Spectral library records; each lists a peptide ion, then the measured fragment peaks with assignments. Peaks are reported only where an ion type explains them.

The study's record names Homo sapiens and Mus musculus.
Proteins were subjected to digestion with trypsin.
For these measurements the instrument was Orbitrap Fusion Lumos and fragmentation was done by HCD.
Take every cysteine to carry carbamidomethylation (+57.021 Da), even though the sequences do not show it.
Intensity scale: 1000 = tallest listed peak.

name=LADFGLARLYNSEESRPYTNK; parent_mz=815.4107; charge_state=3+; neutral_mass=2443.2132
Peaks
- 147.113   137 <y1>
- 157.134   489 <a2>
- 185.129   355 <b2>
- 244.130   50 <y2-NH3>
- 261.156   123 <y2>
- 300.156   571 <b3>
- 320.125   37 <DFG internal>
- 362.204   69 <y3>
- 422.738   38 <b8(2+)>
- 433.231   98 <y7(2+)>
- 497.752   46 <y8(2+)>
- 504.246   72 <b5>
- 605.298   34 <y5-NH3>
- 617.329   32 <b6>
- 622.320   133 <y5>
- 662.811   54 <y11(2+)>
- 715.696   227 <y18(3+)>
- 716.031   394 <y18(3+) iso1>
- 754.039   101 <y19(3+)>
- 754.373   212 <y19(3+) iso1>
- 777.718   138 <y20(3+)>
- 809.410   154 <prec-H2O(3+)>
- 809.741   334 <prec-NH3(3+)>
- 844.468   54 <b8>
- 865.452   128 <y7>
- 870.424   46 <y14-NH3(2+)>
- 878.936   67 <y14(2+)>
- 905.941   90 <y15-NH3(2+)>
- 911.958   137 <b16(2+)>
- 914.453   196 <y15(2+)>
- 957.552   76 <b9>
- 962.485   62 <y16-NH3(2+)>
- 970.994   146 <y16(2+)>
- 971.496   205 <y16(2+) iso1>
- 977.476   55 <y8-NH3>
- 990.500   66 <y17-H2O(2+)>
- 990.996   273 <y17-NH3(2+)>
- 994.495   166 <y8>
- 999.506   670 <y17(2+)>
- 1000.006   907 <y17(2+) iso1>
- 1042.017   67 <b18(2+)>
- 1042.518   131 <b18(2+) iso1>
- 1064.032   51 <y18-H2O(2+)>
- 1064.530   161 <y18-NH3(2+)>
- 1073.040   530 <y18(2+)>
- 1073.541   777 <y18(2+) iso1>
- 1083.533   47 <b19-H2O(2+)>
- 1092.540   111 <b19(2+)>
- 1093.040   221 <b19(2+) iso1>
- 1120.614   68 <b10>
- 1122.044   362 <y19-NH3(2+)>
- 1130.553   1000 <y19(2+)>
- 1141.054   54 <b20-NH3(2+)>
- 1149.561   275 <b20(2+)>
- 1150.061   490 <b20(2+) iso1>
- 1157.067   72 <y20-H2O(2+)>
- 1157.563   189 <y20-NH3(2+)>
- 1166.072   547 <y20(2+)>
- 1210.569   98 <y10>
- 1234.656   48 <b11>
- 1324.611   104 <y11>
- 1450.731   38 <b13>
- 1451.732   40 <b13 iso1>
- 1579.774   55 <b14>
Confidence in the match: 99%

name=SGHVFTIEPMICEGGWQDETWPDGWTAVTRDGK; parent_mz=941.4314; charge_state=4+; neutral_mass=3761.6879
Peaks
- 147.113   112 <y1>
- 159.092   263 <y4(3+)>
- 201.105   90 <PM-CO internal>
- 204.135   87 <y2>
- 215.139   76 <TI internal>
- 227.103   70 <EP internal>
- 229.101   137 <PM internal>
- 282.120   119 <b3>
- 342.184   78 <PMI internal>
- 381.188   180 <b4>
- 404.123   76 <CEGG internal>
- 484.746   295 <b9(2+)>
- 528.255   166 <b5>
- 576.311   131 <y5>
- 611.292   164 <b6-H2O>
- 629.305   180 <b6>
- 651.825   257 <y12(2+)>
- 675.378   124 <y6>
- 724.378   231 <b7-H2O>
- 742.388   265 <b7>
- 746.414   137 <y7>
- 847.463   172 <y8>
- 871.430   960 <b8>
- 917.431   86 <y16(2+)>
- 917.930   167 <y16(2+) iso1>
- 968.478   92 <b9>
- 972.943   115 <y17-NH3(2+)>
- 981.453   139 <y17(2+)>
- 1033.540   105 <y9>
- 1071.533   88 <a10>
- 1074.499   89 <y18(2+)>
- 1090.561   353 <y10>
- 1099.523   476 <b10>
- 1131.512   295 <y20(2+)>
- 1196.038   131 <y21(2+)>
- 1205.582   129 <y11>
- 1212.615   71 <b11>
- 1267.527   83 <y22-NH3(2+)>
- 1276.047   268 <y22(2+)>
- 1302.642   1000 <y12>
- 1488.715   146 <y13>
Confidence in the match: 99%

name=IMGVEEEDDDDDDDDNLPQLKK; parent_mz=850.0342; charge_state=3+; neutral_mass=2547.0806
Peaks
- 147.113   73 <y1>
- 157.097   70 <GV internal>
- 189.069   86 <MG internal>
- 217.137   972 <a2>
- 226.119   109 <PQ internal>
- 229.119   32 <VE internal>
- 231.062   33 <DD internal>
- 231.098   29 <EE-CO internal>
- 241.082   81 <EE-H2O internal>
- 242.187   42 <LK internal>
- 245.132   312 <b2>
- 257.198   27 <y2-H2O>
- 259.093   94 <EE internal>
- 275.208   134 <y2>
- 286.140   71 <GVE internal>
- 288.138   88 <MGV internal>
- 302.154   438 <b3>
- 307.206   23 <y5(2+)>
- 339.203   105 <LPQ internal>
- 346.089   53 <DDD internal>
- 370.125   36 <EEE-H2O internal>
- 373.227   190 <a4>
- 388.135   46 <EEE internal>
- 388.292   117 <y3>
- 401.222   64 <b4>
- 415.183   41 <GVEE internal>
- 417.181   78 <MGVE internal>
- 461.116   54 <DDDD internal>
- 467.298   122 <PQLK internal>
- 478.282   25 <y8(2+)>
- 503.162   22 <EEED internal>
- 516.351   43 <y4>
- 613.404   1000 <y5>
- 650.824   24 <y11(2+)>
- 651.326   25 <y11(2+) iso1>
- 708.337   45 <y12(2+)>
- 726.488   107 <y6>
- 765.851   49 <y13(2+)>
- 823.364   76 <y14(2+)>
- 840.531   174 <y7>
- 880.876   121 <y15(2+)>
- 936.392   52 <y16-H2O(2+)>
- 945.398   126 <y16(2+)>
- 955.556   141 <y8>
- 1000.912   60 <y17-H2O(2+)>
- 1001.415   102 <y17-NH3(2+)>
- 1009.919   172 <y17(2+)>
- 1065.434   135 <y18-H2O(2+)>
- 1070.583   140 <y9>
- 1074.440   252 <y18(2+)>
- 1123.973   40 <y19(2+)>
- 1124.475   63 <y19(2+) iso1>
- 1143.479   54 <y20-H2O(2+)>
- 1152.485   360 <y20(2+)>
- 1185.611   120 <y10>
- 1218.004   84 <y21(2+)>
- 1218.506   141 <y21(2+) iso1>
- 1283.615   21 <y11-NH3>
- 1300.638   119 <y11>
- 1415.663   112 <y12>
- 1530.689   106 <y13>
- 1645.714   88 <y14>
- 1743.728   28 <y15-NH3>
- 1760.741   99 <y15>
- 1889.783   46 <y16>
Confidence in the match: 99%